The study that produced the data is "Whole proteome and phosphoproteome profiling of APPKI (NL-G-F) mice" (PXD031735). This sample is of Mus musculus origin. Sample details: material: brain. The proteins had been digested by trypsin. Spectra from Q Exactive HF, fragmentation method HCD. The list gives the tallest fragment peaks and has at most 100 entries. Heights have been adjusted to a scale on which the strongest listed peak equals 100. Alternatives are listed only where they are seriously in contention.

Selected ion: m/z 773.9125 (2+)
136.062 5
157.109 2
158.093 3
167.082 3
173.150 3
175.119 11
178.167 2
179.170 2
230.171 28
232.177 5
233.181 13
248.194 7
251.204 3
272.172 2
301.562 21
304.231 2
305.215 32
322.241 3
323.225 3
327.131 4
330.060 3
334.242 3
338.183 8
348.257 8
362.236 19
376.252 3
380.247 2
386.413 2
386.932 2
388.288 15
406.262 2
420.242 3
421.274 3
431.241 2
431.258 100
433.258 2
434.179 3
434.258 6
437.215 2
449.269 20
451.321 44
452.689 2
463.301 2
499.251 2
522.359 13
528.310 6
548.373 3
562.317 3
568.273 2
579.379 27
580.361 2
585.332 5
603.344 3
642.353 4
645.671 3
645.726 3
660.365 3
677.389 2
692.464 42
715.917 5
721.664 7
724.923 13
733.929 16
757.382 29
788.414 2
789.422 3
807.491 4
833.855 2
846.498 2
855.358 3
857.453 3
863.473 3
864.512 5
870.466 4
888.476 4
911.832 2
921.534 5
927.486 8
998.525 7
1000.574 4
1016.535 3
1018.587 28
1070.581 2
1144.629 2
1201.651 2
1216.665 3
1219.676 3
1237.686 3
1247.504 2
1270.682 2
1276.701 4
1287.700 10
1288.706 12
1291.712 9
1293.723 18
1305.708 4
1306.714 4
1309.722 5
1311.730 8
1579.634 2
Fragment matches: 305.215: whole tag | 327.131: internal PGGD | 334.242: a1 | 362.236: b1 | 431.258: b2-H3PO4 | 451.321: y1 | 522.359: y2 | 528.310: b3-H3PO4 | 579.379: y3 | 585.332: b4-H3PO4 | 642.353: b5-H3PO4 | 692.464: y4 | 724.923: p-H3PO4^2 | 757.382: b6-H3PO4 | 807.491: y5 | 846.498: y6-H2O | 855.358: b6 | 864.512: y6 | 870.466: b7-H3PO4 | 921.534: y7 | 927.486: b8-H3PO4 | 998.525: b9-H3PO4 | 1000.574: y8-H2O | 1018.587: y8
Rank 1: (tmtpro)-GS(ph)PGGDLGAK(tmtpro) - 99%
Modifications: a TMTpro tag on the N-terminus, phosphorylation on S2 and a TMTpro tag on K10
Mass error: +3.6 ppm
Share of listed intensity explained: 52%
Backbone bonds with an ion: 9 of 9
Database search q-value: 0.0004
Source protein: Glycylpeptide N-tetradecanoyltransferase 2 (Nmt2, O70311)
Position in protein: 37-46
Organism: Mus musculus